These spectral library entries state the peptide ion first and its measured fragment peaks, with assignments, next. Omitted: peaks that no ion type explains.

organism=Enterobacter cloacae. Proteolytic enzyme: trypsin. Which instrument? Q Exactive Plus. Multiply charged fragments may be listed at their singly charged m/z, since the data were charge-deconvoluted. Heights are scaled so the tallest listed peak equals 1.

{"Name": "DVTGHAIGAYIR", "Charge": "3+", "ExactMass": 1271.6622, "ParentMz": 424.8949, "MZ": [187.108,763.447,110.072,579.327,692.410,900.509,175.119,296.136,1058.576,136.076,367.174,957.523,215.103,209.104,195.089,88.040,158.093,288.204,522.306,520.785,235.109,278.126], "RelativeIntensity": [1.00,0.52,0.48,0.46,0.41,0.40,0.25,0.21,0.20,0.19,0.14,0.09,0.09,0.08,0.06,0.06,0.05,0.05,0.05,0.04,0.04,0.04], "label": ["a2+","y7+","imm H","y5+","y6+","y8+","y1+","TGH internal","y10+","imm Y","TGHA internal","y9+","b2+","HA internal","GH internal","a1+","y1-NH3+","y2+","y4+","y10-H2O++","AY internal","TGH-H2O internal"]}
Probability correct: 99%

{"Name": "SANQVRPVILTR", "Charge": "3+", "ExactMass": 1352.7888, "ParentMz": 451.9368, "MZ": [1195.729,131.082,1081.689,953.628,1178.703,159.077,698.457,854.558,633.885,175.119,1249.737,389.251,1064.667,502.335,243.109,276.168,498.280,259.141,349.731,656.344], "RelativeIntensity": [1.00,0.36,0.24,0.23,0.19,0.14,0.14,0.09,0.09,0.08,0.08,0.07,0.06,0.05,0.03,0.02,0.02,0.02,0.01,0.01], "label": ["y10+","a2+","y9+","y8+","y10-NH3+","b2+","y6+","y7+","y11++","y1+","y11-NH3+","y3+","y9-NH3+","y4+","NQ internal","y2+","NQVR internal","y2-NH3+","y6++","b6+"]}
Probability correct: 99%

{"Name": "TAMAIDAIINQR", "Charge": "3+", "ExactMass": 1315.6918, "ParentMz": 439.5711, "MZ": [530.306,417.221,175.120,145.098,643.390,173.093,375.172,714.432,829.454,400.195,203.086,304.133,431.198,303.177,300.156,104.053,101.072,603.279,175.091,286.152,265.658,513.279,274.122,656.306], "RelativeIntensity": [1.00,0.54,0.19,0.16,0.13,0.12,0.10,0.09,0.09,0.08,0.08,0.08,0.07,0.07,0.06,0.06,0.05,0.05,0.04,0.04,0.04,0.03,0.03,0.03], "label": ["y4+","y3+","y1+","a2+","y5+","b2+","b4+","y6+","y7+","y3-NH3+","AM internal","b3+","MAID internal","y2+","AID internal","imm M","imm Q","b6+","AM-CO internal","y2-NH3+","y4++","y4-NH3+","AMA internal","b7-H2O+"]}
Probability correct: 99%

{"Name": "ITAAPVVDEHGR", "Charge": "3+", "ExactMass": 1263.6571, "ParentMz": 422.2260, "MZ": [908.461,712.339,197.129,175.119,613.271,187.145,811.409,567.289,498.243,215.140,369.202,110.072,268.166,232.141,102.056], "RelativeIntensity": [1.00,0.78,0.36,0.36,0.31,0.28,0.25,0.23,0.19,0.14,0.12,0.12,0.12,0.08,0.07], "label": ["y8+","y6+","b2-H2O+","y1+","y5+","a2+","y7+","y11-H2O++","y4+","b2+","y3+","imm H","b3-H2O+","y2+","imm E"]}
Probability correct: 99%